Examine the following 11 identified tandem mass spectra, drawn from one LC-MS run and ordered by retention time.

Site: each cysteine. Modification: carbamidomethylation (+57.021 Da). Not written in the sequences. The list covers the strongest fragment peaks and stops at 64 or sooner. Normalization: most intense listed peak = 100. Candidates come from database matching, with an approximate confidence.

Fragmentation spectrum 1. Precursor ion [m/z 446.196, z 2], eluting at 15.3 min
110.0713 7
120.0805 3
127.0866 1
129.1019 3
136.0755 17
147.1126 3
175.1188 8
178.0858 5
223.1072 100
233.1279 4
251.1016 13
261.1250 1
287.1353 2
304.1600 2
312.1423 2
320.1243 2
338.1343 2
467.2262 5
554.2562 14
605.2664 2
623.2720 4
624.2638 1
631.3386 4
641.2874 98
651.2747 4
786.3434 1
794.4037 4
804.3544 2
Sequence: SYSSYER
Confidence: 99%
Monoisotopic mass: 890.3770 Da | Share of listed intensity explained: 87% | Neutral mass: 890.377 Da
Matched peaks: 223.11 a2, 641.29 y5, 136.08 Y immonium, 554.26 y4, 251.10 b2, 175.12 y1, 467.23 y3, 623.27 y5-H2O, 287.14 y2-NH3, 804.35 y6, 312.14 y5-H2O++, 304.16 y2, 338.13 b3, 320.12 b3-H2O, 786.34 y6-H2O, 624.26 y5-NH3

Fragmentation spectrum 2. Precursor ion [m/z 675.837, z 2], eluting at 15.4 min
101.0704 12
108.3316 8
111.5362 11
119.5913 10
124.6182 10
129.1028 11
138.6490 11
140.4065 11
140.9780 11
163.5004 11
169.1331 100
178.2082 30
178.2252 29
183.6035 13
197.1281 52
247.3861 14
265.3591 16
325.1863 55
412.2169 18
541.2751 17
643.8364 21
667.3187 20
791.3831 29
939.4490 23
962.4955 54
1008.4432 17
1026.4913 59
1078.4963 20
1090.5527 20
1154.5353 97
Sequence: PVQSSTNTM[Oxidation]TIR
Confidence: 85%
Other possibilities: something else, 15%
Monoisotopic mass: 1349.6609 Da | Share of listed intensity explained: 66% | Neutral mass: 1349.659 Da
Matched peaks: 169.13 a2, 1154.54 y10, 1026.49 y9, 325.19 b3, 962.50 y9-CH4SO, 197.13 b2, 939.45 y8, 643.84 p-CH4SO++, 1090.55 y10-CH4SO, 667.32 p-NH3++, 412.22 b4, 101.07 Q immonium

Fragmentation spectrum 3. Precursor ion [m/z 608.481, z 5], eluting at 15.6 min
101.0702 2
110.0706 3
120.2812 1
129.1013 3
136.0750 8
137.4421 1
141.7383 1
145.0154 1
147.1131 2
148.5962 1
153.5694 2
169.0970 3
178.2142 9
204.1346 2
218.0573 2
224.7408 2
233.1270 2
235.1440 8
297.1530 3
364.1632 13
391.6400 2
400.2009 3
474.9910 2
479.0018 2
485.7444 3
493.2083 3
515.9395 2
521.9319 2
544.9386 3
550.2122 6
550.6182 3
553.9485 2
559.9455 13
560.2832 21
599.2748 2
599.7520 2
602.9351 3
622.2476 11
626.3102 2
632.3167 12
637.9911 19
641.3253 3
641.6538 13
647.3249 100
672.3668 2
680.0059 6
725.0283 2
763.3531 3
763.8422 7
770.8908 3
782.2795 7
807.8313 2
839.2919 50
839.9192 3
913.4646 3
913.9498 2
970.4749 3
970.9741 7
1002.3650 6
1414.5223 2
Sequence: YVHSSLHRHIISHSGNNPYGCEECGK
Confidence: 90%
Monoisotopic mass: 3037.3672 Da | Share of listed intensity explained: 59% | Neutral mass: 3037.369 Da
Matched peaks: 647.32 b17+++, 839.29 y7, 364.16 y3, 622.25 y5, 235.14 a2, 136.08 Y immonium, 782.28 y6, 970.97 b17++ 13C, 1002.37 y8, 550.21 y9++, 913.46 b16++, 493.21 y4, 970.47 b17++, 110.07 H immonium, 129.10 y1-H2O, 400.20 b3, 218.06 int GC, 391.64 y6++, 147.11 y1, 672.37 b11++, 204.13 y2

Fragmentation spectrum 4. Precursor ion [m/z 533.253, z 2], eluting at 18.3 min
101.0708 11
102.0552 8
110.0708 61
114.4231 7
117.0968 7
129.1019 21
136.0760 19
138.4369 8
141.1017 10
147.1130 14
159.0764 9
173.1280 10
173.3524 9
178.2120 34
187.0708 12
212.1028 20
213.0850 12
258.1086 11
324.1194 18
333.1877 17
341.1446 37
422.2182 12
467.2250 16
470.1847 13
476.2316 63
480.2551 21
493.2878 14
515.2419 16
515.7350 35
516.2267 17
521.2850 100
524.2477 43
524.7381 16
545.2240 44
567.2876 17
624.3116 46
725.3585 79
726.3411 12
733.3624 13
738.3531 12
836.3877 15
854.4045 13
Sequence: NPETGSFGTR
Confidence: 99%
Monoisotopic mass: 1064.4887 Da | Share of listed intensity explained: 45% | Neutral mass: 1064.491 Da
Matched peaks: 725.36 y7, 476.23 y9++, 624.31 y6, 524.25 p-H2O++, 341.14 b3, 480.26 y4, 212.10 b2, 324.12 b3-NH3, 333.19 y3, 567.29 y5, 524.74 p-NH3++, 467.23 y9-H2O++, 836.39 y8-H2O, 854.40 y8, 159.08 int TG, 102.06 E immonium

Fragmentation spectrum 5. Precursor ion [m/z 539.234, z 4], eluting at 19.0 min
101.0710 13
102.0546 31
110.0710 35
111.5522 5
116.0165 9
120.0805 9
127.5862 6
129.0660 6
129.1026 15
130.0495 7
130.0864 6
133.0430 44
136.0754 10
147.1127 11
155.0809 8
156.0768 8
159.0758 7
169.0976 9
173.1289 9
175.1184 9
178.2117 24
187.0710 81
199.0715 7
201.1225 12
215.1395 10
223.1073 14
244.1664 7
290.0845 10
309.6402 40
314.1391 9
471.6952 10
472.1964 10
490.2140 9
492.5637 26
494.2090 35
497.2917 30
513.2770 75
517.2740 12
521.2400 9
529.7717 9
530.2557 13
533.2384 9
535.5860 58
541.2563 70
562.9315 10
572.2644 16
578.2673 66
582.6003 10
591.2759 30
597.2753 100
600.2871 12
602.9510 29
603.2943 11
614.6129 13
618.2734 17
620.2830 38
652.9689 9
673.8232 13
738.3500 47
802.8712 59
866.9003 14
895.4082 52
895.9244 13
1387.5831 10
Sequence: HSQHQPPHLHFEEQGCEG
Confidence: 85%
Other possibilities: something else, 15%
Monoisotopic mass: 2152.9133 Da | Share of listed intensity explained: 53% | Neutral mass: 2152.907 Da
Matched peaks: 597.28 b15+++, 187.07 y2-H2O, 578.27 b14+++, 802.87 b13++, 535.59 b13+++, 895.41 b15++, 738.35 b12++, 133.04 C(cam) immonium, 309.64 b5++, 110.07 H immonium, 102.05 E immonium, 492.56 b12+++, 618.27 b5, 866.90 b14++, 895.92 b15++ 13C, 673.82 b11++, 101.07 Q immonium, 600.29 b10++, 290.08 int CE, 490.21 b4, 120.08 F immonium

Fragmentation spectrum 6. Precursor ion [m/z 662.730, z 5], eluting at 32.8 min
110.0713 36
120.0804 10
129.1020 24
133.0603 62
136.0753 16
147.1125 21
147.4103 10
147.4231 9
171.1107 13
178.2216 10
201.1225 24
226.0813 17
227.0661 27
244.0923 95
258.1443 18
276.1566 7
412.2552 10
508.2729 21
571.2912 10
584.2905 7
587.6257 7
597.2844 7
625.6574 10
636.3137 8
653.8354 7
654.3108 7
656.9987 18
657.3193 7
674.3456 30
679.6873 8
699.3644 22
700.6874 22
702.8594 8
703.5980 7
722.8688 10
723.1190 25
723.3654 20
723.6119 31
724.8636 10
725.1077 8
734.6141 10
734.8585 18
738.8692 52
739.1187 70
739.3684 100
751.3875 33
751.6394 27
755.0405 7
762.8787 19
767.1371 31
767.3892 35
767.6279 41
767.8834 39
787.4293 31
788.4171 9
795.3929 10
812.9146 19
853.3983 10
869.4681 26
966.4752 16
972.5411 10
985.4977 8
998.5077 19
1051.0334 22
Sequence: DQLGSSFHSHLPELHM[Oxidation]FQTQGKIGNQVEK via the M+1 peak
Confidence: 85%
Other possibilities: something else, 15%
Monoisotopic mass: 3307.6044 Da | Share of listed intensity explained: 26% | Neutral mass: 3308.614 Da (M+1 peak)
Matched peaks: 244.09 b2, 110.07 H immonium, 787.43 y7, 674.35 y6, 227.07 b2-NH3, 129.10 y1-H2O, 700.69 y18+++, 147.11 y1, 258.14 y2-H2O, 226.08 b2-H2O, 120.08 F immonium, 972.54 y9, 276.16 y2, 657.32 y6-NH3, 587.63 y15+++

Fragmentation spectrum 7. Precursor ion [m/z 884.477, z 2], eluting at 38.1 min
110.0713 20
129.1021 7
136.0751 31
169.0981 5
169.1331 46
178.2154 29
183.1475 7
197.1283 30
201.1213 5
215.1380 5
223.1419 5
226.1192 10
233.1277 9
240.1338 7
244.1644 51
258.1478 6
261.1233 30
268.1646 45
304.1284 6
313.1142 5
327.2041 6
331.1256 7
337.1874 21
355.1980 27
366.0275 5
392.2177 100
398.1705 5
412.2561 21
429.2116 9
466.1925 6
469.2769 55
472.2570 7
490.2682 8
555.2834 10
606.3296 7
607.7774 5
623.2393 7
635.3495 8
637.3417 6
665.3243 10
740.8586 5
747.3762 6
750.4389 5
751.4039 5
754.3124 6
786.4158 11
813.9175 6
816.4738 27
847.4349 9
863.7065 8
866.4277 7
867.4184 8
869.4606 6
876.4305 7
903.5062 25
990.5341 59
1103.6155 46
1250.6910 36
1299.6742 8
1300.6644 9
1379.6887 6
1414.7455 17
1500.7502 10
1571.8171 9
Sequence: PVASYFLSSPLHPQPK
Confidence: 99%
Monoisotopic mass: 1766.9356 Da | Share of listed intensity explained: 62% | Neutral mass: 1766.939 Da
Matched peaks: 990.53 y9, 469.28 y4, 244.16 y2, 169.13 a2, 1103.62 y10, 268.16 b3, 1250.69 y11, 136.08 Y immonium, 197.13 b2, 816.47 y7, 355.20 b4, 903.51 y8, 337.19 b4-H2O, 110.07 H immonium, 786.42 y14++, 226.12 int PQ, 665.32 b6, 847.43 b8-H2O, 1571.82 y14, 1300.66 b12 13C, 1299.67 b12, 129.10 y1-H2O, 606.33 y5, 240.13 int VAS-H2O, 327.20 a4, 258.15 int VAS, 637.34 a6, 398.17 int SYF, 201.12 int LS

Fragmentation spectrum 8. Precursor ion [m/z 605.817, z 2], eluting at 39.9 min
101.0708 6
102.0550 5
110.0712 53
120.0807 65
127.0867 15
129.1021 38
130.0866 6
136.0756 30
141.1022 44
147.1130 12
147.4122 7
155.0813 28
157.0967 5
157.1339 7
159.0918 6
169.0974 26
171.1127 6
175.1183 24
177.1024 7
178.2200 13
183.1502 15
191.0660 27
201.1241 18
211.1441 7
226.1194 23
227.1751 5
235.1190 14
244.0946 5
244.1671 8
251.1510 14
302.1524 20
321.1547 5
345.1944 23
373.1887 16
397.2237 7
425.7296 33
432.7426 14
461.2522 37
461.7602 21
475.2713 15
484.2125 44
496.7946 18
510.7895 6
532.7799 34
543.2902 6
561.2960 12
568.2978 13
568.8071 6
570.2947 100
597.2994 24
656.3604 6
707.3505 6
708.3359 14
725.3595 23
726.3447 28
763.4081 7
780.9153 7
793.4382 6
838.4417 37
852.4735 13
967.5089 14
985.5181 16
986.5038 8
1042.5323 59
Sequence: APGFLQLHGVDG
Confidence: 99%
Monoisotopic mass: 1209.6142 Da | Share of listed intensity explained: 69% | Neutral mass: 1209.619 Da
Matched peaks: 570.29 y11++, 120.08 F immonium, 1042.53 y10, 110.07 H immonium, 484.21 y5, 141.10 a2, 129.10 int GV-CO, 838.44 y8, 461.25 b9++, 155.08 int PG, 191.07 y2, 169.10 b2, 597.30 y6, 345.19 a4, 725.36 y7, 226.12 b3, 461.76 b9++ 13C, 302.15 int PGF, 373.19 b4, 985.52 y9, 127.09 int PG-CO, 967.51 y9-H2O, 432.74 b8++, 251.15 int LH, 708.34 y7-NH3, 568.30 b11++, 561.30 y11-H2O++, 568.81 b11++ 13C, 510.79 b10++, 101.07 Q immonium, 543.29 int PGFLQ, 707.35 y7-H2O, 157.10 int GV

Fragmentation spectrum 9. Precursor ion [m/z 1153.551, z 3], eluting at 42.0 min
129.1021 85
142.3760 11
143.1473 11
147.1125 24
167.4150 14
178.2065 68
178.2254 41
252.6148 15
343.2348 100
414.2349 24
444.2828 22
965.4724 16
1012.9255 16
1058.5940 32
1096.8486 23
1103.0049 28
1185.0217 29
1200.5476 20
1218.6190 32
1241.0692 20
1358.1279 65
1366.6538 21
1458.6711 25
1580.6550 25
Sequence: GLKDESLAYIYHCQNHYFCPIGFEATPVK via the M+1 peak
Confidence: 90%
Monoisotopic mass: 3456.6271 Da | Share of listed intensity explained: 56% | Neutral mass: 3457.631 Da (M+1 peak)
Matched peaks: 343.23 y3, 129.10 y1-H2O, 1358.13 y22++, 1058.59 y10, 1218.62 y11, 1103.00 y18++, 414.23 b4, 147.11 y1, 444.28 y4, 1241.07 y20++

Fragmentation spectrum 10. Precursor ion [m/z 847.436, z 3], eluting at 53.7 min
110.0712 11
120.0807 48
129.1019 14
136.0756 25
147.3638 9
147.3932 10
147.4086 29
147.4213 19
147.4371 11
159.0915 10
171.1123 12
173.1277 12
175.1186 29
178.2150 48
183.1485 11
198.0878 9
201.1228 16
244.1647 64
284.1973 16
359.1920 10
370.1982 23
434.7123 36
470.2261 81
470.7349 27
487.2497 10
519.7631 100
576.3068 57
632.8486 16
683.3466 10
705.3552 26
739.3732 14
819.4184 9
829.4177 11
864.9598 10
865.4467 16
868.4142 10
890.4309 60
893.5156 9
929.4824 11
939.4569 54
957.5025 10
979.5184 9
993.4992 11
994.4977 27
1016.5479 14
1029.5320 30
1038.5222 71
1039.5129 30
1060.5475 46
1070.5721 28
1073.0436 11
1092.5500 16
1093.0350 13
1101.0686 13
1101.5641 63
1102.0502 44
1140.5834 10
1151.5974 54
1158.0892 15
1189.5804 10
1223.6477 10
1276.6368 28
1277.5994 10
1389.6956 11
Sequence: HGSASSLVEAVLISEGLGQFAQDPK
Confidence: 99%
Monoisotopic mass: 2539.2918 Da | Share of listed intensity explained: 58% | Neutral mass: 2539.286 Da
Matched peaks: 519.76 b11++, 470.23 b10++, 1038.52 b11, 244.16 y2, 890.43 y8, 576.31 b12++, 939.46 b10, 1151.60 b12, 120.08 F immonium, 1060.55 y10, 434.71 b9++, 1039.51 b11 13C, 470.73 b10++ 13C, 705.36 y6, 284.20 int AVL, 201.12 int SL, 632.85 b13++, 739.37 b8, 129.10 y1-H2O, 173.13 int SL-CO, 171.11 int AV, 1389.70 y13, 110.07 H immonium, 487.25 y4, 1189.58 y11, 359.19 y3, 868.41 b9

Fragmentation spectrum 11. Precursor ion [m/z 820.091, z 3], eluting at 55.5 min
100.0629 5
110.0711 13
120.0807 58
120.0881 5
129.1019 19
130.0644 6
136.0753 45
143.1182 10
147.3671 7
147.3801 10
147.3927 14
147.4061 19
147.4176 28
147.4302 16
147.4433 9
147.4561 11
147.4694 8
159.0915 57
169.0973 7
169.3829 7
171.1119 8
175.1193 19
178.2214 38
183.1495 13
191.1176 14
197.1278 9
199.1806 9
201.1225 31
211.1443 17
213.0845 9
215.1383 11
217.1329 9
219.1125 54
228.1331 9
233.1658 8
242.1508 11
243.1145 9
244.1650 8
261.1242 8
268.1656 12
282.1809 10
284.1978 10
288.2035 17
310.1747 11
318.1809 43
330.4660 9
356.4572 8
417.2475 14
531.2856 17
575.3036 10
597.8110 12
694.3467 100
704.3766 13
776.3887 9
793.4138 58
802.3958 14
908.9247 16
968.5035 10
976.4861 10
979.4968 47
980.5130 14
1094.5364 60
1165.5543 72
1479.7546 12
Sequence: AFVVFDKTQSAVADWVYNELR
Confidence: 90%
Monoisotopic mass: 2457.2329 Da | Share of listed intensity explained: 60% | Neutral mass: 2457.251 Da
Matched peaks: 694.35 y5, 1165.55 y9, 1094.54 y8, 120.08 F immonium, 793.41 y6, 159.09 W immonium, 219.11 b2, 979.50 y7, 136.08 Y immonium, 318.18 b3, 175.12 y1, 531.29 y4, 288.20 y2, 191.12 a2, 417.25 b4, 980.51 y7 13C, 597.81 b11++, 1479.75 b14, 242.15 int AVA, 143.12 int AV-CO, 776.39 y6-NH3, 171.11 int AV

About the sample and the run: Synthetic tryptic peptide pools, 1 h LC gradient, Orbitrap Fusion Lumos, DDA with HCD, ion trap CID, ETD fragmentation methods. Sample conditions: run type: standard; material: synthetic tryptic peptide pool. The spectra were recorded with HCD fragmentation. The peptides are synthetic standards.